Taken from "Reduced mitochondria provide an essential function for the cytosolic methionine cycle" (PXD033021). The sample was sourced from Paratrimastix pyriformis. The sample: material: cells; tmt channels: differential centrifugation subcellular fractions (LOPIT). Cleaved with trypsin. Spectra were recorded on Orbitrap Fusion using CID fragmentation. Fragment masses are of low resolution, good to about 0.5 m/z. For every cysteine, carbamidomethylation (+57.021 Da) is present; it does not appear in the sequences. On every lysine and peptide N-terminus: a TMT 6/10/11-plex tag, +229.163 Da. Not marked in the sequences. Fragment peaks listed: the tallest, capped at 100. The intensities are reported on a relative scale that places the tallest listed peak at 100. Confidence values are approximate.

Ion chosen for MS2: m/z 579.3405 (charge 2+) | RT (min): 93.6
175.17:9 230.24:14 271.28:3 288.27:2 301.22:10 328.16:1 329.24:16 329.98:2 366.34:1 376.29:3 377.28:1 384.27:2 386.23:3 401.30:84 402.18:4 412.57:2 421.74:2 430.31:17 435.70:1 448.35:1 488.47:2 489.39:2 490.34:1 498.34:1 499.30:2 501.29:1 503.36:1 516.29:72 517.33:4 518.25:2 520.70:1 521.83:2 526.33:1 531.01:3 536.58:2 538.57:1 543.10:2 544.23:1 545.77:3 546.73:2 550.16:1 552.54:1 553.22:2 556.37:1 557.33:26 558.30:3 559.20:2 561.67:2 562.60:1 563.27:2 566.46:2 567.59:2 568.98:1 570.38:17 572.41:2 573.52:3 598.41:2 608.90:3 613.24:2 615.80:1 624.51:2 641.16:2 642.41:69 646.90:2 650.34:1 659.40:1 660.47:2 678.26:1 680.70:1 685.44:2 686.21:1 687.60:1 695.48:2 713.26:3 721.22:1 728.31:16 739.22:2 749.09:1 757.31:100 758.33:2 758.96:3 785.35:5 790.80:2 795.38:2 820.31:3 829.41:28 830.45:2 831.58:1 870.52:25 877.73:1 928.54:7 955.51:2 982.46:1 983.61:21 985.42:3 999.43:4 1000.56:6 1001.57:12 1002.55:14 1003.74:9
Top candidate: VTPDDILR
How sure: confident, 99%
Modified residues: only the fixed ones
Molecular formula: C48[13C]4H89N12[15N]O16
Share of listed intensity explained: 69%
Bonds covered: 6 of 7
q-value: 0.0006
Source protein: Eukaryotic translation initiation factor 2 subunit alpha (PAPYR_1925, A0ABQ8UTP2)
Order not fixed by the main ion series: P3-D4
Marked peaks: y1 175.17, y2 288.27, y3 401.30, y4 516.29, y6 728.31, y7 829.41, b1 329.24, b2 430.31, b4 642.41, b5 757.31, b6 870.52, b7 983.61, y2-NH3 271.28, b4-H2O 624.51, a1 301.22, prec-H2O^2 570.38, y3 iso1 402.18, y4 iso1 517.33, b5 iso1 758.33, y7 iso1 830.45